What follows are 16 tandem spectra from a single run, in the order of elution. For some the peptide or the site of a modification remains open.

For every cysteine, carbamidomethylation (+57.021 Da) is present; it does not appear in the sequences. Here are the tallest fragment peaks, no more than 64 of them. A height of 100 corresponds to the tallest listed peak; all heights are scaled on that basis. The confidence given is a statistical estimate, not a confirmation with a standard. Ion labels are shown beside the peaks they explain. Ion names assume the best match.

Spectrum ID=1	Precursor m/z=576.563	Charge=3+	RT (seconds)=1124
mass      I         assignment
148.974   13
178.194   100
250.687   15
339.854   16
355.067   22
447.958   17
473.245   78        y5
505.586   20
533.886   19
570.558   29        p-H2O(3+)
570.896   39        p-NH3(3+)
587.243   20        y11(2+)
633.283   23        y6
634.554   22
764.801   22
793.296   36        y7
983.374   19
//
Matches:
- EACGHVSGHCCPGGSR 90%
Chemical formula: C65H102N26O24S3
Theoretical neutral mass: 1726.6722 Da
Share of listed intensity explained: 44%
Cleavages seen: 4 of 15
Residues the ladder does not order: E1-H5, V6-H9, P12-R16

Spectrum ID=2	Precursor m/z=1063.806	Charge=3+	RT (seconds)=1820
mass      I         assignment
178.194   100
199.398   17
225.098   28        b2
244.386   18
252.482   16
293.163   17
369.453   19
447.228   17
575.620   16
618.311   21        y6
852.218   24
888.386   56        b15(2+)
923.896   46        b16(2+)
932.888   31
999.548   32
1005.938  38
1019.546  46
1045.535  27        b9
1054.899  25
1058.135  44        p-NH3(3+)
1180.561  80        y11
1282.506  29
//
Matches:
- HSLEGHLRDENNEEDAYPDNVHAAAEEK 60%
- other 40%

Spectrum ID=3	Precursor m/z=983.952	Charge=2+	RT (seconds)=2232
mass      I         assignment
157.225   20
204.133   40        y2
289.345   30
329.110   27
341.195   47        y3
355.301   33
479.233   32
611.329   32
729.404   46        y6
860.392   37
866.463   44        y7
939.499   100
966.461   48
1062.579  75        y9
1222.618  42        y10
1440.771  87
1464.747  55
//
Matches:
- ADNAMNQCPVHFIQHGK 90%
Chemical formula: C83H127N27O25S2
Theoretical neutral mass: 1965.8938 Da
Share of listed intensity explained: 37%
Cleavages seen: 6 of 16
Residues the ladder does not order: A1-Q7, P9-V10, F12-Q14, G16-K17

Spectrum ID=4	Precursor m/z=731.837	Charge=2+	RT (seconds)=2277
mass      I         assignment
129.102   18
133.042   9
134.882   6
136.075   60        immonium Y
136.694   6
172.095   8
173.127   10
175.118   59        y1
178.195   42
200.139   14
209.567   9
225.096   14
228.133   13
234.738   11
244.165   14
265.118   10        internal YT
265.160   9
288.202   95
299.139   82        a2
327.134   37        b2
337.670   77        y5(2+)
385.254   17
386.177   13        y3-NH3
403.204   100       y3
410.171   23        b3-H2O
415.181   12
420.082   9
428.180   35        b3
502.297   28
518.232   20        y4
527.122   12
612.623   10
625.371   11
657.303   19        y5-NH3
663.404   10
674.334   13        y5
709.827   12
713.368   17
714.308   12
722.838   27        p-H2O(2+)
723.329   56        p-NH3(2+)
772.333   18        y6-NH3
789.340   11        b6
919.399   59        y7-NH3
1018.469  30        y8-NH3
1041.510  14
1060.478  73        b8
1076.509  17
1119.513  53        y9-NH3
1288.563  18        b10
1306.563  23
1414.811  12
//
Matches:
- YYTVFDRDNNR 99%
Chemical formula: C64H91N19O21
Theoretical neutral mass: 1461.6637 Da
Share of listed intensity explained: 64%
Cleavages seen: 6 of 10
Residues the ladder does not order: V4-D6

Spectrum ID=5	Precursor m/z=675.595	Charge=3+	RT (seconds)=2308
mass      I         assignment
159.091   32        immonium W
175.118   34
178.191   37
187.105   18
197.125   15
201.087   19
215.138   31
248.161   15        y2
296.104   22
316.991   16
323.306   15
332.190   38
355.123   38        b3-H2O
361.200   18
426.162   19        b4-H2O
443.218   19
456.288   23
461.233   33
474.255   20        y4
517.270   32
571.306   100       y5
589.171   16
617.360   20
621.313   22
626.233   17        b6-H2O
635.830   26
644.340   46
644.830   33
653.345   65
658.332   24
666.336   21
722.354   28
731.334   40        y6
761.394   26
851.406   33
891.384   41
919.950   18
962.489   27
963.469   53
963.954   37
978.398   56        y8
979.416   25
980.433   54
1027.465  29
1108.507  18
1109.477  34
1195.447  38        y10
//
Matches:
- EDQAEAWGCSCCPPETK 90%
Chemical formula: C81H121N23O32S3
Theoretical neutral mass: 2023.7710 Da
Share of listed intensity explained: 26%
Cleavages seen: 6 of 16
Residues the ladder does not order: E1-W7, G8-C9, S10-C11, P14-E15, T16-K17
Probably co-isolated: ELEEETNAFNR, charge 2, m/z 676.31; its peaks: y1 175.12, y5 621.31, y6 722.35, y8 980.43, y9 1109.48

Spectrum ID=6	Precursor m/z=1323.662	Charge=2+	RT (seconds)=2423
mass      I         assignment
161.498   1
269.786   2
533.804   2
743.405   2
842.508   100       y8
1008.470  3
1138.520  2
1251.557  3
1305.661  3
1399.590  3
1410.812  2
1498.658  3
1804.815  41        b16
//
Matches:
- AFEKLHCPEAGFSTQTVAAVGNRR 60%
- other 40%

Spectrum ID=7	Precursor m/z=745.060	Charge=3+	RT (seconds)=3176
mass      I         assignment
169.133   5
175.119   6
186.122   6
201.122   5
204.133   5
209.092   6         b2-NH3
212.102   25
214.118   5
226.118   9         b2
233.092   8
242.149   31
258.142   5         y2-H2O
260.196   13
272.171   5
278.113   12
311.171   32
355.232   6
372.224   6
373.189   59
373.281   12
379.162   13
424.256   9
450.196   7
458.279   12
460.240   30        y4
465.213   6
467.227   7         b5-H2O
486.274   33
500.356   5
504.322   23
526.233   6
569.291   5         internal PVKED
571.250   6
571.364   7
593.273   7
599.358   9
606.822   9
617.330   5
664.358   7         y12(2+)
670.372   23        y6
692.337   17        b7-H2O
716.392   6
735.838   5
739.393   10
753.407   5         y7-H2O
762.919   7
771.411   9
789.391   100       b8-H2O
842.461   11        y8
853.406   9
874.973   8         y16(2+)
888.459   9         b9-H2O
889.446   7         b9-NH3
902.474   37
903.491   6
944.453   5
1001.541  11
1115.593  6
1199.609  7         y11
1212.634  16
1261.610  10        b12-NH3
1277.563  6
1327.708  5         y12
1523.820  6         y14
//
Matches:
- QPSTAPQPVKEDIATPLPSEK 90%
Chemical formula: C98H161N25O34
Theoretical neutral mass: 2232.1638 Da
Share of listed intensity explained: 34%
Cleavages seen: 8 of 20
Residues the ladder does not order: Q1-P2, S3-A5, P6-Q7, P8-V9, E11-I13, A14-T15, P16-L17, P18-K21

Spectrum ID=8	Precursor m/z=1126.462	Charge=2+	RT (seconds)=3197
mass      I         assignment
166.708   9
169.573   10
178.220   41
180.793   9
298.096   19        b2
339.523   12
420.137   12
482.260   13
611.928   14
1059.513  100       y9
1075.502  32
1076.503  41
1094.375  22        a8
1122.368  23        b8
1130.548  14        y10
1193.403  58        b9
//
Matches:
- HCYCEEGWAPPDCTTQLK 60%
- other 40%

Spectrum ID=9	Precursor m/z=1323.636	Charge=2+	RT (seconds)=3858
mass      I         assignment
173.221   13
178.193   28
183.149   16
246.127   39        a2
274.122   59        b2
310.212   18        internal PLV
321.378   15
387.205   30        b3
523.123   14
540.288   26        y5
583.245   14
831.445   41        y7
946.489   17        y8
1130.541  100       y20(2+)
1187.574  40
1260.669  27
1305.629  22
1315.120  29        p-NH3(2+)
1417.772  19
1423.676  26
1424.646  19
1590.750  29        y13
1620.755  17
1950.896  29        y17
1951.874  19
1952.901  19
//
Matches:
- CILPLVTSGDEEEEKDYKGPNPR 90%
Chemical formula: C113H180N30O41S
Theoretical neutral mass: 2645.2643 Da
Share of listed intensity explained: 57%
Cleavages seen: 7 of 22
Residues the ladder does not order: C1-I2, P4-V6, T7-D10, E11-K15, Y17-K18, G19-R23

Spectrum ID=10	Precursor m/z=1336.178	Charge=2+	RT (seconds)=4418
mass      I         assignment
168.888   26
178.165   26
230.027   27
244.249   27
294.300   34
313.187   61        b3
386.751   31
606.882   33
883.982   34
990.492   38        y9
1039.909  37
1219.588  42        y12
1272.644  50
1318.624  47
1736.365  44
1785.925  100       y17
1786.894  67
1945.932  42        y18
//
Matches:
- IQALQTACPDLQLSAASVGNCPTKK 60%
- other 40%

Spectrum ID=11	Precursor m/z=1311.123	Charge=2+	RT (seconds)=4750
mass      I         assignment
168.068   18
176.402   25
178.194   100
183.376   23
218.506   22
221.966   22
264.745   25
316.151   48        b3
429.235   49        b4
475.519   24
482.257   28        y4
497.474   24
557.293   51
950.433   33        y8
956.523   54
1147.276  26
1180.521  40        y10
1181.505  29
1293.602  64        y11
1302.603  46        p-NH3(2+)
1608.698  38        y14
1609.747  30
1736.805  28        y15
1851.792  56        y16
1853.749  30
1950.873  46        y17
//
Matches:
- LSDLLEVDKDEALTESDEHFSTK 90%
Chemical formula: C112H177N27O45
Theoretical neutral mass: 2620.2392 Da
Share of listed intensity explained: 49%
Cleavages seen: 10 of 22
Residues the ladder does not order: L1-D3, L5-E6, D10-A12, T14-E15, S16-H19, F20-K23

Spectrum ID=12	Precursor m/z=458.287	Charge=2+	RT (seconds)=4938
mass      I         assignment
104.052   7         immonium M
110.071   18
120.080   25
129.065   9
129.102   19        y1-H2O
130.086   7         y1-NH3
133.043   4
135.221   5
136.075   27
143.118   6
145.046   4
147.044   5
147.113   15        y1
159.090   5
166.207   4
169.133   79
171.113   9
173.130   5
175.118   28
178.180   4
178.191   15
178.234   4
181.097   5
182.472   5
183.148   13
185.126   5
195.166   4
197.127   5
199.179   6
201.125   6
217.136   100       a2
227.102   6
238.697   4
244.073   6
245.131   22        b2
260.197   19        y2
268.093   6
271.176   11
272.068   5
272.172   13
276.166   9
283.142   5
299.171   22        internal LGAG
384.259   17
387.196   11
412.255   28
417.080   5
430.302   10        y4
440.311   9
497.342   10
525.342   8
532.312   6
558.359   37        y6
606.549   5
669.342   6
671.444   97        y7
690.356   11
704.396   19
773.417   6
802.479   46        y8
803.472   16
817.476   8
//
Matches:
- IMLGAGLIK 99%
Chemical formula: C42H78N10O10S
Theoretical neutral mass: 914.5623 Da
Share of listed intensity explained: 43%
Cleavages seen: 6 of 8
Residues the ladder does not order: G4-A5, G6-L7

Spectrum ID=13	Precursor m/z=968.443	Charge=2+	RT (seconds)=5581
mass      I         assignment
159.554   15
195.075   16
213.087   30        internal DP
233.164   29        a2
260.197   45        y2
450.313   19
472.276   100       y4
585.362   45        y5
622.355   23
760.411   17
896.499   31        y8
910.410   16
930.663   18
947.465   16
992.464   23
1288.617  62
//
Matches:
- FLQM(ox)CNDDPDVLPDLK 90%
Chemical formula: C83H130N20O29S2
Theoretical neutral mass: 1934.8754 Da
Share of listed intensity explained: 55%
Cleavages seen: 4 of 15
Residues the ladder does not order: F1-D8, P9-V11, P13-D14, L15-K16

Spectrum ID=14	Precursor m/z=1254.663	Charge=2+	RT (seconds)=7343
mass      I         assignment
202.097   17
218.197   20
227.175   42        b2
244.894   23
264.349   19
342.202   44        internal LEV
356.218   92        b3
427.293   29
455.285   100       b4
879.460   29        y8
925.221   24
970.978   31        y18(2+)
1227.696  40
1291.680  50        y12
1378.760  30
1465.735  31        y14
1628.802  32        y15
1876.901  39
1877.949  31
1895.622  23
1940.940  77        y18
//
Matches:
- LLEVIPSQYSSPTTIATVM(ox)NLSK 90%
Chemical formula: C111H186N26O37S
Theoretical neutral mass: 2507.3193 Da
Share of listed intensity explained: 64%
Cleavages seen: 8 of 22
Residues the ladder does not order: P6-Q8, P12-I15, A16-K23

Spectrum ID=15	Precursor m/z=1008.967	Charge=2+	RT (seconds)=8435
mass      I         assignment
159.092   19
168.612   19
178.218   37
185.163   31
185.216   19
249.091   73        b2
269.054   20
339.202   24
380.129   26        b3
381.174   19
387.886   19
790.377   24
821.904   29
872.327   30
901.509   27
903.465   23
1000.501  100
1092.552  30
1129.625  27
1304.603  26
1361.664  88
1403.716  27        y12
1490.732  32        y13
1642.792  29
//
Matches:
- TM(ox)MFSEDEALCVVDLLK 85%
- other 15%
Chemical formula: C86H141N19O30S3
Theoretical neutral mass: 2015.9254 Da
Share of listed intensity explained: 20%
Cleavages seen: 4 of 16
Residues the ladder does not order: T1-M2, E6-K17

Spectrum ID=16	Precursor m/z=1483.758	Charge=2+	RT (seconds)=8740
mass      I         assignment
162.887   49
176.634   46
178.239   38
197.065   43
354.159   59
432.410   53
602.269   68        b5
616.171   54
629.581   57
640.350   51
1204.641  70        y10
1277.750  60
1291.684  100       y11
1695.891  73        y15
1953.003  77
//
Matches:
- ELEETLADLGLSSFGISDTPLEEIFLK 60%
- other 40%

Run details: The sample derives from Homo sapiens. Experimental condition: material: retinal pigment epithelium, organelle-enriched fraction; clinical group: no AMD (Minnesota Grading System stage 1). For digestion, trypsin was used. Spectra from Orbitrap Fusion Lumos.